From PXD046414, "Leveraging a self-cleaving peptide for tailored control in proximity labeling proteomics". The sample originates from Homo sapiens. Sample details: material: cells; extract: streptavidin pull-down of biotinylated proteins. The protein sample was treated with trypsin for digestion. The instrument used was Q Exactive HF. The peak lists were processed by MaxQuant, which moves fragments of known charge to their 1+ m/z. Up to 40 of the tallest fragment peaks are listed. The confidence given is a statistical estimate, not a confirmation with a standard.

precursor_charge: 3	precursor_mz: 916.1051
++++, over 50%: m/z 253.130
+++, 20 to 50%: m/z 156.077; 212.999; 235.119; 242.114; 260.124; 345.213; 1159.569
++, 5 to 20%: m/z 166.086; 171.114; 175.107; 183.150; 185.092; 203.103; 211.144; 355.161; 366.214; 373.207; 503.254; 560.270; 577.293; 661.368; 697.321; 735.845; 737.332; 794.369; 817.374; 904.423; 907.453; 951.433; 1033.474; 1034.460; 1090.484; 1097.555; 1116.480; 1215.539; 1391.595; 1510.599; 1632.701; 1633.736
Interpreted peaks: 904.42 -> y9, 1033.47 -> y10 +E, 1090.48 -> y11 +G, 1391.60 -> y14 +PGF, 1632.70 -> y17 +PSG, 661.37 -> b6, 1034.46 -> y21-H2O++, 1097.56 -> b10-NH3
Shortlist:
#1 KNGTLFPEQVPSGPGFGEAGAEWAGDK (prob. 0.60)
Measured neutral mass: 2745.293 Da